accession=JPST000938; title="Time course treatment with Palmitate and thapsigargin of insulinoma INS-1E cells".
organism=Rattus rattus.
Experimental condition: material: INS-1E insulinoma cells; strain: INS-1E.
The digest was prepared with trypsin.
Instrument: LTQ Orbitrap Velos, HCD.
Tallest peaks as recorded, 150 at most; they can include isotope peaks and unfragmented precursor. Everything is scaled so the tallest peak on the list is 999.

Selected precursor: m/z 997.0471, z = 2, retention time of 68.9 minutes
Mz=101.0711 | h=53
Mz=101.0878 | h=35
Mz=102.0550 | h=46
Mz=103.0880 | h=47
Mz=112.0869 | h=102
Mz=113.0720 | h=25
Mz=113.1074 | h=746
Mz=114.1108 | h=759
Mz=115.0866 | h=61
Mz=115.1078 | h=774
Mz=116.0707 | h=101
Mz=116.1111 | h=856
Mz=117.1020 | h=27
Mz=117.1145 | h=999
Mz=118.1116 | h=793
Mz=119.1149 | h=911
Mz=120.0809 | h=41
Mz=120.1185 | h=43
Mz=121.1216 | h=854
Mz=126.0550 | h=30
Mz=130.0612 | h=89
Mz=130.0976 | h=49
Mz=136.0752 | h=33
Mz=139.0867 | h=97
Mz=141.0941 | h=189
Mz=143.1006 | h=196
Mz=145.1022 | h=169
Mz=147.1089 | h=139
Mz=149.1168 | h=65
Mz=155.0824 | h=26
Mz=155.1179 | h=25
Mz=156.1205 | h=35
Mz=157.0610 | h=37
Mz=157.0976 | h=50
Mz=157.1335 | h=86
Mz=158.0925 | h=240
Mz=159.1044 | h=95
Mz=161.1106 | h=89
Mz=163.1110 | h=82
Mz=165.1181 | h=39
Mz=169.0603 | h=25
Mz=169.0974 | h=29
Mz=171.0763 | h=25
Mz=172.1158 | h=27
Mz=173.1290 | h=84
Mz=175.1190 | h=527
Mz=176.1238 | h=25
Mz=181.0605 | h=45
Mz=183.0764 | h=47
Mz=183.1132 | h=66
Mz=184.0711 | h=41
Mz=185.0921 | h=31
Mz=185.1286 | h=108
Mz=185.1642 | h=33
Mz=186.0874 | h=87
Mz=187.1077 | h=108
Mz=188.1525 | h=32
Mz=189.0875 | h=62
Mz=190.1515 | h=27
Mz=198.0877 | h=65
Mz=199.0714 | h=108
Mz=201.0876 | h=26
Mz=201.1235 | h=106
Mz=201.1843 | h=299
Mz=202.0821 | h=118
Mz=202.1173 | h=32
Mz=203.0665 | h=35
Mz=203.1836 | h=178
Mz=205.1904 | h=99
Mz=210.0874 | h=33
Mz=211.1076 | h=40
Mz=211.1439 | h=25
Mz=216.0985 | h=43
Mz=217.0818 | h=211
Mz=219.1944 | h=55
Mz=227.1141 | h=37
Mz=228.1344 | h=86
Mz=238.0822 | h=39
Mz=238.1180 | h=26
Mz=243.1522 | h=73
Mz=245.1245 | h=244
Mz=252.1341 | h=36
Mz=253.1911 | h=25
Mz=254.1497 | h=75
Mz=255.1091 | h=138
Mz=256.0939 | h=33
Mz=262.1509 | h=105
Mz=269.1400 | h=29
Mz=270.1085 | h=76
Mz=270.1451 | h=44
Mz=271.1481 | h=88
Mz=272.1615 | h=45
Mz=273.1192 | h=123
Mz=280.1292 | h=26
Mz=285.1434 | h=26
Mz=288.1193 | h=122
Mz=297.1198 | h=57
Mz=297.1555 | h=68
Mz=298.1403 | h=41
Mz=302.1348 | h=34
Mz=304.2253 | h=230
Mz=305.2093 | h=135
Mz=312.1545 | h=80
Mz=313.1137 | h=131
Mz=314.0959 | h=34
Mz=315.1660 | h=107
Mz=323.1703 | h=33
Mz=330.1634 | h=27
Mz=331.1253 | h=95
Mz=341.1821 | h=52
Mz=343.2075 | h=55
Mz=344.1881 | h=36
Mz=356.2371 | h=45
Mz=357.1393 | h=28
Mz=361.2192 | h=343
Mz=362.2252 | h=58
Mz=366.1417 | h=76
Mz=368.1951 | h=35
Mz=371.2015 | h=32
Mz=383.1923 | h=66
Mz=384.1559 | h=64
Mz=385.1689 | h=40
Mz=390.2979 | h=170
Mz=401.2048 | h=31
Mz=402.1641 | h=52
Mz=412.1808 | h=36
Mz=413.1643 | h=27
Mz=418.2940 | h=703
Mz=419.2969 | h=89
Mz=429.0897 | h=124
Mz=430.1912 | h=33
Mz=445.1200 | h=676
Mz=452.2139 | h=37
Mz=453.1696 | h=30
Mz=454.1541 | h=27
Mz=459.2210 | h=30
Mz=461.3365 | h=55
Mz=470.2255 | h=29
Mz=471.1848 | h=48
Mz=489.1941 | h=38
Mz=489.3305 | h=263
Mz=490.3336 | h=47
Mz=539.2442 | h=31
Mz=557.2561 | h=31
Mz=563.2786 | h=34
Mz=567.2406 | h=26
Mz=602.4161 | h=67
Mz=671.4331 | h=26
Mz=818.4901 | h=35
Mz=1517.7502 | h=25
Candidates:
1) (itraq8)-LALSEANSLVQSDVSR | very high
Modified residues: an iTRAQ 8-plex tag on the N-terminus
Formula: C77[13C]7H145N24[15N]O30
Theoretical neutral mass: 1992.0794 Da
Precursor mass error: +0.1 ppm
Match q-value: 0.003
Neutral mass: 1992.080 Da
Identified fragments: immonium Q at 101.0711; immonium E at 102.0550; immonium R-NH3 at 112.0869; tag reporter at 113.1074; tag reporter at 114.1108; tag reporter at 115.1078; tag reporter at 116.1111; tag reporter at 117.1020; tag reporter at 117.1145; tag reporter at 118.1116; tag reporter at 119.1149; tag reporter at 120.1185; tag reporter at 121.1216; y1-NH3+ at 158.0925; y1+ at 175.1190; y1+ isotope at 176.1238; y2-NH3+ at 245.1245; int(ALS-H2O) at 254.1497; int(ANS-H2O) at 255.1091; y2+ at 262.1509; int(SEA-H2O) at 270.1085; int(ALS) at 272.1615; int(ANS) at 273.1192; int(SEA) at 288.1193; int(NSL-H2O) at 297.1555; int(SDV) at 302.1348; whole tag at 305.2093; int(LSE-H2O) at 312.1545; int(QSD-H2O) at 313.1137; int(NSL) at 315.1660; int(LSE) at 330.1634; int(QSD) at 331.1253; y3-H2O+ at 343.2075; y3-NH3+ at 344.1881; y3+ at 361.2192; y3+ isotope at 362.2252; a1+ at 390.2979; int(ALSE) at 401.2048; int(SEAN) at 402.1641; b1+ at 418.2940; b1+ isotope at 419.2969; int(VQSD) at 430.1912; y4-NH3+ at 459.2210; a2+ at 461.3365; b2+ at 489.3305; b2+ isotope at 490.3336; y5+ at 563.2786; b3+ at 602.4161; b4-H2O+ at 671.4331; b5+ at 818.4901